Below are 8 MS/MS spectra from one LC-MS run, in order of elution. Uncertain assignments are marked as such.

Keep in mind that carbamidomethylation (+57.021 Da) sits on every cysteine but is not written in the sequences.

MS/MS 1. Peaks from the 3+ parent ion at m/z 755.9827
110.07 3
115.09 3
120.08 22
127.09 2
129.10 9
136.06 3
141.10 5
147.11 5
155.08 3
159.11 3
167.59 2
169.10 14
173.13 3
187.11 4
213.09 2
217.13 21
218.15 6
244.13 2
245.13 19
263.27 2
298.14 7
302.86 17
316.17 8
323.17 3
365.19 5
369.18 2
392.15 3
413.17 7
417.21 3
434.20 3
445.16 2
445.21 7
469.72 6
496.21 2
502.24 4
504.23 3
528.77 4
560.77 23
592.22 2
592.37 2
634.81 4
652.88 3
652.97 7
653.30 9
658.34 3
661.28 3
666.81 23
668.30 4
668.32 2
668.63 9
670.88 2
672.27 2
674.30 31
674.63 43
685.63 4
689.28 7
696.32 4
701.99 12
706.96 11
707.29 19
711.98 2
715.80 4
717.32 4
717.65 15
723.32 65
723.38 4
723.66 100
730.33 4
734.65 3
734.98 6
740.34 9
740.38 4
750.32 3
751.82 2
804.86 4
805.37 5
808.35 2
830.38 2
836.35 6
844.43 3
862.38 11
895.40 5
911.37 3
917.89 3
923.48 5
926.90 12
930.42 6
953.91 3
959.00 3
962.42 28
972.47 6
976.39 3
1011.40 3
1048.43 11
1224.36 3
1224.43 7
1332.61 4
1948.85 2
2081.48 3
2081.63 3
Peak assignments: 147.11: y1+ | 218.15: y2+ | 365.19: y3+ | 502.24: y4+ | 730.33: y6+ | 434.20: y7++ | 469.72: y8++ | 715.80: y12++ | 911.37: y15++ | 1011.40: y17++ | 706.96: y18+++ | 245.13: b2+ | 316.17: b3+ | 445.21: b4+ | 689.28: b6+ | 836.35: b7+ | 1048.43: b9+ | 129.10: y1-H2O+ | 504.23: y9-H3PO4++ | 560.77: y10-H3PO4++ | 1332.61: y12-H3PO4+ | 666.81: y12-H3PO4++ | 740.34: y13-H3PO4++ | 804.86: y14-H3PO4++ | 862.38: y15-H3PO4++ | 926.90: y16-H3PO4++ | 962.42: y17-H3PO4++ | 217.13: a2+ | 417.21: a4+ | 661.28: a6+ | 808.35: a7+ | 723.32: parent-H3PO4+++ | 734.65: parent-CH4SO+++ | 141.10: int. PA-CO | 169.10: int. PA | 213.09: int. PD | 298.14: int. PAE | 392.15: int. DEF | 413.17: int. PAED | 445.16: int. AEDE | 110.07: immonium H | 120.08: immonium F | 707.29: y18+++ M+1 | 723.66: parent-H3PO4+++ M+1 | 734.98: parent-CH4SO+++ M+1 | 805.37: y14-H3PO4++ M+1
Best candidate: FPAEDEFPDLS(+79.97)AHNNHM(+15.99)AK (confidence 99%)

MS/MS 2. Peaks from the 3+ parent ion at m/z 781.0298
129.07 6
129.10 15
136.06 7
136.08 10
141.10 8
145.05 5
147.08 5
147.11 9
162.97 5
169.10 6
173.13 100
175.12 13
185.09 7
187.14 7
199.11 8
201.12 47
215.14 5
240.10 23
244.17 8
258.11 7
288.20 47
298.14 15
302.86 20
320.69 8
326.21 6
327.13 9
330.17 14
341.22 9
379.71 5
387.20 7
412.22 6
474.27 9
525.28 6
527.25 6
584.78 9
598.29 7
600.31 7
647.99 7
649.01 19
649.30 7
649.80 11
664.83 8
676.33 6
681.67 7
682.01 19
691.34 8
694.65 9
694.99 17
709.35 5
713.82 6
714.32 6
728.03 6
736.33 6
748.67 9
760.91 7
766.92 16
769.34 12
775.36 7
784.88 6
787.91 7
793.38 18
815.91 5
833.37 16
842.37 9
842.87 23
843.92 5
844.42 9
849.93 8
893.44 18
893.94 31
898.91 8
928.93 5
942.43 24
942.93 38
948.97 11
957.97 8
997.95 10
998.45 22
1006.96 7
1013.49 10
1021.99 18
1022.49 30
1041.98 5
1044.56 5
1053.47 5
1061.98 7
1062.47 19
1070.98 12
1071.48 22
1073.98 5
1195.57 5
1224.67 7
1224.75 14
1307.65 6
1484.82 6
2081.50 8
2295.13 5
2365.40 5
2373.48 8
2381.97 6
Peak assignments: 175.12: y1+ | 288.20: y2+ | 474.27: y4+ | 998.45: y8+ | 584.78: y10++ | 649.30: y11++ | 713.82: y12++ | 842.37: y14++ | 898.91: y15++ | 942.43: y16++ | 1070.98: y18++ | 714.32: y18+++ | 201.12: b2+ | 330.17: b3+ | 600.31: y11-H3PO4++ | 664.83: y12-H3PO4++ | 769.34: y13-NH3++ | 793.38: y14-H3PO4++ | 833.37: y14-H2O++ | 849.93: y15-H3PO4++ | 893.44: y16-H3PO4++ | 997.95: y17-NH3++ | 1021.99: y18-H3PO4++ | 1061.98: y18-H2O++ | 1062.47: y18-NH3++ | 527.25: b5-H2O+ | 173.13: a2+ | 240.10: int. EQ-H2O | 258.11: int. EQ | 649.80: y11++ M+1 | 893.94: y16-H3PO4++ M+1 | 942.93: y16++ M+1 | 1022.49: y18-H3PO4++ M+1 | 1071.48: y18++ M+1
Best candidate: SIEQSIEQEEGLNRSS(+79.97)ADLR (confidence 55%); SIEQSIEQEEGLNRS(+79.97)SADLR (confidence 45%)

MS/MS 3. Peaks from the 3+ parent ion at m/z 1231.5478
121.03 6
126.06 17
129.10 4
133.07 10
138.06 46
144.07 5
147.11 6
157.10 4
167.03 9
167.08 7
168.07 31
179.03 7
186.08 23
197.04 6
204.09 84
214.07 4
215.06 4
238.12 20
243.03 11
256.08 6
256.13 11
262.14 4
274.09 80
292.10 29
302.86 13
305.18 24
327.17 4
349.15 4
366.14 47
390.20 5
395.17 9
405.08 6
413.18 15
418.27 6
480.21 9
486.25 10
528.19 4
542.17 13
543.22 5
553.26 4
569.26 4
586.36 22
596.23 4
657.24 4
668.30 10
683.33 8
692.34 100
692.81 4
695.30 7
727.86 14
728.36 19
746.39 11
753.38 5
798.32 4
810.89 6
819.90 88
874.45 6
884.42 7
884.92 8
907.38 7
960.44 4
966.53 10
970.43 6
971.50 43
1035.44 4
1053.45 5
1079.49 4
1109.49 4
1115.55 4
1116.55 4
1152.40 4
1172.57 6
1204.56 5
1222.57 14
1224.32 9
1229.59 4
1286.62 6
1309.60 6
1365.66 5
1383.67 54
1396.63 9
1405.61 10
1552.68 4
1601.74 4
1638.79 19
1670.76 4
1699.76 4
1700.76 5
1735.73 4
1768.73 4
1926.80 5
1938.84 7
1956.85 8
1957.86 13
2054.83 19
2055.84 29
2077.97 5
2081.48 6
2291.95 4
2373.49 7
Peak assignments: 147.11: y1+ | 305.18: y3+ | 418.27: y4+ | 586.36: y6+ | 746.39: y7+ | 874.45: y9+ | 971.50: y10+ | 486.25: y10++ | 1115.55: y12+ | 1172.57: y13+ | 1229.59: y14+ | 1286.62: y15+ | 1383.67: y16+ | 692.34: y16++ | 727.86: y17++ | 1638.79: y19+ | 819.90: y19++ | 884.42: y20++ | 569.26: b6+ | 1109.49: b11+ | 1222.57: b12+ | 1309.60: b13+ | 1396.63: b14+ | 2054.83: b20+ | 129.10: y1-H2O+ | 1365.66: y16-H2O+ | 683.33: y16-H2O++ | 810.89: y19-H2O++ | 480.21: b5-H2O+ | 1204.56: b12-H2O+ | 1552.68: b16-H3PO4+ | 1699.76: b17-H3PO4+ | 1956.85: b20-H3PO4+ | 2291.95: b23-H2O+ | 238.12: int. PSA-H2O | 256.13: int. PSA | 327.17: int. PSAA | 413.18: int. PGGGGS | 728.36: y17++ M+1 | 884.92: y20++ M+1 | 1116.55: y12+ M+1 | 1700.76: b17-H3PO4+ M+1 | 1957.86: b20-H3PO4+ M+1 | 2055.84: b20+ M+1
Best candidate: (+42.01)-AEPSAATQSHSISSS(+79.97)SFGAEPSAPGGGGSPGACPALGTK (confidence 50%); (+42.01)-AEPSAATQSHSISSSS(+79.97)FGAEPSAPGGGGSPGACPALGTK (confidence 40%); (+42.01)-AEPSAATQSHSISS(+79.97)SSFGAEPSAPGGGGSPGACPALGTK (confidence 5%)

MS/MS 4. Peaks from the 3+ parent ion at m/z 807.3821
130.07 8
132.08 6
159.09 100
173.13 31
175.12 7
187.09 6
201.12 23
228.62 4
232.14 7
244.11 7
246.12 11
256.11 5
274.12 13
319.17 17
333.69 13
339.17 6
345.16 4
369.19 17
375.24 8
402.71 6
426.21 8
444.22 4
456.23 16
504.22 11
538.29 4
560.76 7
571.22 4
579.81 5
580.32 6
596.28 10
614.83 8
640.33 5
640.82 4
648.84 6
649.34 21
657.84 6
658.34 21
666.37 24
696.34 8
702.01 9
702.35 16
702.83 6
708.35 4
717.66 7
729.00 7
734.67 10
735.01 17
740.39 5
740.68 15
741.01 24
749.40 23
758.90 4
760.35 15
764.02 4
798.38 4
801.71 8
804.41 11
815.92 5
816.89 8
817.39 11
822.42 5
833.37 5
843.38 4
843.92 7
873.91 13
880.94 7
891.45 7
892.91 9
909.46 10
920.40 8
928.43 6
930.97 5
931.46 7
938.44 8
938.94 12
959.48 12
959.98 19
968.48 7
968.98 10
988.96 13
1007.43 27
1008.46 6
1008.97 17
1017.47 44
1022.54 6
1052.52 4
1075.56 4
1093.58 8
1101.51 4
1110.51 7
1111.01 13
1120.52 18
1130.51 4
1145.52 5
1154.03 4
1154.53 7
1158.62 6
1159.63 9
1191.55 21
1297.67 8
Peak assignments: 175.12: y1+ | 232.14: y2+ | 319.17: y3+ | 456.23: y4+ | 228.62: y4++ | 666.37: y6+ | 333.69: y6++ | 833.37: y7+ | 920.40: y8+ | 1007.43: y9+ | 504.22: y9++ | 1120.52: y10+ | 560.76: y10++ | 1191.55: y11+ | 596.28: y11++ | 702.83: y13++ | 760.35: y14++ | 816.89: y15++ | 873.91: y16++ | 938.44: y17++ | 988.96: y18++ | 1017.47: y19++ | 1110.51: y20++ | 740.68: y20+++ | 1154.03: y21++ | 201.12: b2+ | 444.22: b4+ | 1130.51: b10+ | 649.34: y6-NH3+ | 822.42: y8-H3PO4+ | 909.46: y9-H3PO4+ | 1022.54: y10-H3PO4+ | 1093.58: y11-H3PO4+ | 968.48: y19-H3PO4++ | 1008.46: y19-H2O++ | 1008.97: y19-NH3++ | 1101.51: y20-H2O++ | 1145.52: y21-NH3++ | 369.19: b3-H2O+ | 426.21: b4-H2O+ | 173.13: a2+ | 801.71: parent-NH3+++ | 244.11: int. WG | 246.12: int. SW-CO | 256.11: int. SW-H2O | 274.12: int. SW | 345.16: int. WGT | 159.09: immonium W | 741.01: y20+++ M+1 | 817.39: y15++ M+1 | 938.94: y17++ M+1 | 968.98: y19-H3PO4++ M+1 | 1111.01: y20++ M+1 | 1154.53: y21++ M+1
Best candidate: LSWGTENLDNVALSSS(+79.97)PIHSGR (confidence 95%)

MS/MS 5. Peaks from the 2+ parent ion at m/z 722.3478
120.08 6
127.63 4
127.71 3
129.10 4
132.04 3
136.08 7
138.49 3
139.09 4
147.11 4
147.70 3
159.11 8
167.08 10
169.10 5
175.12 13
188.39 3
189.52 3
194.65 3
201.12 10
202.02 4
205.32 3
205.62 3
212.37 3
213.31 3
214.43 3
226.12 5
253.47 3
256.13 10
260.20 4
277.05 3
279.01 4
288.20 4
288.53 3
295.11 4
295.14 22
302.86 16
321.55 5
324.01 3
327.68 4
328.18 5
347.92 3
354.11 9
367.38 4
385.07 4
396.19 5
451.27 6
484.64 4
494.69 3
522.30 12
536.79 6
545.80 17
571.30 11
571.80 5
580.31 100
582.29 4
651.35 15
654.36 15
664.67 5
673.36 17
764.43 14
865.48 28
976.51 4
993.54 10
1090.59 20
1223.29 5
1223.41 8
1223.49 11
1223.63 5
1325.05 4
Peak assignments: 175.12: y1+ | 288.20: y2+ | 451.27: y3+ | 522.30: y4+ | 651.35: y5+ | 764.43: y6+ | 865.48: y7+ | 993.54: y8+ | 1090.59: y9+ | 545.80: y9++ | 354.11: b3+ | 976.51: y8-NH3+ | 536.79: y9-H2O++ | 580.31: y10-H3PO4++ | 169.10: b2-H2O+ | 256.13: b3-H3PO4+ | 582.29: b6-H3PO4+ | 159.11: a2+ | 673.36: parent-H3PO4++ | 226.12: int. PQ | 136.08: immonium Y
Best candidate: SVS(+79.97)PQTLEAYIR (confidence 95%)

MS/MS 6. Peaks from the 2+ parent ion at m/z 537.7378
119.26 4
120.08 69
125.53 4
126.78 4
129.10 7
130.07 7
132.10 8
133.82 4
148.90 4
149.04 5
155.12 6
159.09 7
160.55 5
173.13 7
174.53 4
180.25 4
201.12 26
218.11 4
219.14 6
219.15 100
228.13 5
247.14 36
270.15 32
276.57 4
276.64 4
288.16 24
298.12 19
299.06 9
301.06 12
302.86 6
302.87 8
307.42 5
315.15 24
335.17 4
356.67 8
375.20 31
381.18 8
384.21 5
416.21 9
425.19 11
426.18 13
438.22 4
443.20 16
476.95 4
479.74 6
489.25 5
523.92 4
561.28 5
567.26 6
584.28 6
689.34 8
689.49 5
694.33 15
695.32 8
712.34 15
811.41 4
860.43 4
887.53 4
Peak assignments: 132.10: y1+ | 247.14: b2+ | 375.20: b3+ | 561.28: b4+ | 689.34: b5+ | 201.12: y2-H3PO4+ | 288.16: y3-H3PO4+ | 416.21: y4-H3PO4+ | 219.15: a2+ | 228.13: int. VQ | 315.15: int. QW | 443.20: int. QWQ | 120.08: immonium F | 159.09: immonium W
Best candidate: FVQWQSS(+79.97)I (confidence 60%); FVQWQS(+79.97)SI (confidence 35%)

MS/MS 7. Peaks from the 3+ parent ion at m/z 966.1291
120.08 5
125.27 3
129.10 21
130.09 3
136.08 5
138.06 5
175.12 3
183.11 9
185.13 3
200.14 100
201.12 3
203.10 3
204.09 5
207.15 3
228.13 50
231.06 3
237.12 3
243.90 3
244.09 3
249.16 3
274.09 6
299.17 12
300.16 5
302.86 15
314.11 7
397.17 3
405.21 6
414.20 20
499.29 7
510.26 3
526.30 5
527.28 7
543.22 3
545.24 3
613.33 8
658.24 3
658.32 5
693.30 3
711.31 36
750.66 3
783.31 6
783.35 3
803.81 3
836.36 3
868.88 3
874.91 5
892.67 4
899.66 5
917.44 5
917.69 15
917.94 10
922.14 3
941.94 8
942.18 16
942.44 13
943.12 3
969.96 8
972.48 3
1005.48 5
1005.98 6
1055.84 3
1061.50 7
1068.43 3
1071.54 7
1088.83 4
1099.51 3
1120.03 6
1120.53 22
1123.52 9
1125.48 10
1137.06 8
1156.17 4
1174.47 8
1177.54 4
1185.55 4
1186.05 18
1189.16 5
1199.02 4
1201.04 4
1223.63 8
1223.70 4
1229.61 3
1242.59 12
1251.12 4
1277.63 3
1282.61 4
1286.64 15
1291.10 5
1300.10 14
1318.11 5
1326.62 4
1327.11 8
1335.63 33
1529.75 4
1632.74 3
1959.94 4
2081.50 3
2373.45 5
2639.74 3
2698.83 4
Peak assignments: 314.11: y2+ | 543.22: y4+ | 711.31: y6+ | 1282.61: y11+ | 969.96: y17++ | 1005.48: y18++ | 1120.03: y20++ | 1185.55: y21++ | 228.13: b2+ | 299.17: b3+ | 414.20: b4+ | 527.28: b5+ | 658.32: b6+ | 613.33: y6-H3PO4+ | 693.30: y6-H2O+ | 1291.10: y23-NH3++ | 397.17: b4-NH3+ | 510.26: b5-NH3+ | 200.14: a2+ | 499.29: a5+ | 300.16: int. IAD | 526.30: int. PATQK | 1005.98: y18++ M+1
Best candidate: NIADLMTQAGVEELESENKIPATQKS(+79.97) (confidence 45%); NIADLMTQAGVEELESENKIPAT(+79.97)QKS (confidence 45%)

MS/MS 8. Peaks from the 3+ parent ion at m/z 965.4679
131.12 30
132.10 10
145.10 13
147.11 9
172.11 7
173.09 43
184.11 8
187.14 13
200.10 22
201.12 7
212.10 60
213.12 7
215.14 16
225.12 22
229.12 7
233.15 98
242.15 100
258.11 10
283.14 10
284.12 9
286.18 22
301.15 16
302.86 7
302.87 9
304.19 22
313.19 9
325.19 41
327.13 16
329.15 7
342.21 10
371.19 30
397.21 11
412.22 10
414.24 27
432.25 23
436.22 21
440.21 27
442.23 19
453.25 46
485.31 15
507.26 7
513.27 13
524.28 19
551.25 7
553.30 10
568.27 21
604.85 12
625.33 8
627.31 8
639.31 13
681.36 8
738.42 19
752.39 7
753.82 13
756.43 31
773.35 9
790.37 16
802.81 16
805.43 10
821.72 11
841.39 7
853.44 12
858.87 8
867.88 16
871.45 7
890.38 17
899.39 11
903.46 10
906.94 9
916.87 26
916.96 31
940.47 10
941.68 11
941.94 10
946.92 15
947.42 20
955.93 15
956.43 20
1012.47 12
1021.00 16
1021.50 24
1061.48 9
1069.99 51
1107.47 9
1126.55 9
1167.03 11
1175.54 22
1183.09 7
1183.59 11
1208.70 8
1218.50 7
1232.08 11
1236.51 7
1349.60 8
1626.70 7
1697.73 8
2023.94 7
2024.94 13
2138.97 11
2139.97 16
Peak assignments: 132.10: y1+ | 233.15: y2+ | 304.19: y3+ | 432.25: y4+ | 756.43: y7+ | 871.45: y8+ | 242.15: b2+ | 371.19: b3+ | 442.23: b4+ | 513.27: b5+ | 627.31: b6+ | 790.37: b7+ | 903.46: b8+ | 899.39: b15++ | 955.93: b16++ | 2023.94: b17+ | 1012.47: b17++ | 2138.97: b18+ | 1069.99: b18++ | 1175.54: b20++ | 1232.08: b21++ | 215.14: y2-H2O+ | 286.18: y3-H2O+ | 414.24: y4-H2O+ | 738.42: y7-H2O+ | 853.44: y8-H2O+ | 225.12: b2-NH3+ | 773.35: b7-NH3+ | 890.38: b15-H2O++ | 906.94: b16-H3PO4++ | 946.92: b16-H2O++ | 947.42: b16-NH3++ | 1021.00: b18-H3PO4++ | 1061.48: b18-NH3++ | 1126.55: b20-H3PO4++ | 1167.03: b20-NH3++ | 1183.09: b21-H3PO4++ | 145.10: int. AT-CO | 172.11: int. QA-CO | 173.09: int. AT | 184.11: int. PN-CO | 200.10: int. QA | 201.12: int. LD-CO | 212.10: int. PN | 229.12: int. LD | 258.11: int. QE | 283.14: int. QAT-H2O | 301.15: int. QAT | 313.19: int. LQA | 325.19: int. PNL | 327.13: int. DPN | 329.15: int. QEA | 440.21: int. LDPN | 453.25: int. PNLQ | 524.28: int. PNLQA | 625.33: int. PNLQAT | 956.43: b16++ M+1 | 1021.50: b18-H3PO4++ M+1 | 1183.59: b21-H3PO4++ M+1 | 2024.94: b17+ M+1 | 2139.97: b18+ M+1
Best candidate: LQEAANYIES(+79.97)PDRETILDPNLQATL (confidence 95%)

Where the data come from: Taxonomy: Homo sapiens. The proteins underwent trypsin digestion. Mass spectrometer Q Exactive HF, fragmentation HCD.